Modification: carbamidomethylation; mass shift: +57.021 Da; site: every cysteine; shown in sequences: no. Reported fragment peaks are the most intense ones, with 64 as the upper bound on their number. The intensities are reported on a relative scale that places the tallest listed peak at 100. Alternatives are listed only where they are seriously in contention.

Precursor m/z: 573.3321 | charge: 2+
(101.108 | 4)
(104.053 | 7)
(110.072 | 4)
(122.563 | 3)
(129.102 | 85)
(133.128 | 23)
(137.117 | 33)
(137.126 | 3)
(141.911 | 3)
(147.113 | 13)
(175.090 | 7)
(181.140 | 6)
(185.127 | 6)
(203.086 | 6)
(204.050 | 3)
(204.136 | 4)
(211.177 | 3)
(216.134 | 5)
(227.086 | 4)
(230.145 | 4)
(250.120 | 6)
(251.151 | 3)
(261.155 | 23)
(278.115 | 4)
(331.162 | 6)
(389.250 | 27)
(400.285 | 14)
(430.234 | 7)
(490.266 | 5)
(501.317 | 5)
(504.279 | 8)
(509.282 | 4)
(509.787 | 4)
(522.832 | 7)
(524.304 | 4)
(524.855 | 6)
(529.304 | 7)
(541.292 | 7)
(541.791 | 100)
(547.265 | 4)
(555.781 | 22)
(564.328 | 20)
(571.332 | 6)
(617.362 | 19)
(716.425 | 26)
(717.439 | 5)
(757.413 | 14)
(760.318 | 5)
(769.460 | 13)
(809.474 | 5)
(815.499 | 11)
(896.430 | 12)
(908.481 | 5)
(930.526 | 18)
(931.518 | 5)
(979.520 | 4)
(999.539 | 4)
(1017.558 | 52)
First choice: KSDVVLDKGGK - confident, 99%
Formula: C49H88N14O17
Calculated mass: 1144.6452 Da
Intensity explained: 50%
Protein: UPF0235 protein C15orf40 (C15orf40, Q8WUR7)
Taxon: Homo sapiens
Precursor neutral mass: 1144.650 Da
Order not shown by the fragments: none
Assignments: 101.108 (a_1) | 129.102 (y_1-H2O) | 147.113 (y_1) | 204.136 (y_2) | 216.134 (b_2) | 261.155 (y_3) | 331.162 (b_3) | 389.250 (y_4) | 430.234 (b_4) | 504.279 (y_5) | 509.282 (y_10(2+)) | 509.787 (y_10(2+) 13C) | 529.304 (b_5) | 564.328 (p-H2O(2+)) | 617.362 (y_6) | 716.425 (y_7) | 757.413 (b_7) | 815.499 (y_8) | 930.526 (y_9) | 999.539 (b_10) | 1017.558 (y_10)

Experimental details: organism=Homo sapiens. Conditions of this sample: extract: whole proteome; method: triplex SILAC (light/medium/heavy), basic reversed-phase fractionation, Q Exactive; silac mix: light DMSO, medium lenalidomide 1 uM, heavy lenalidomide 10 uM; fraction: 09. Proteolytic enzyme: trypsin. Fragment ions were generated by HCD.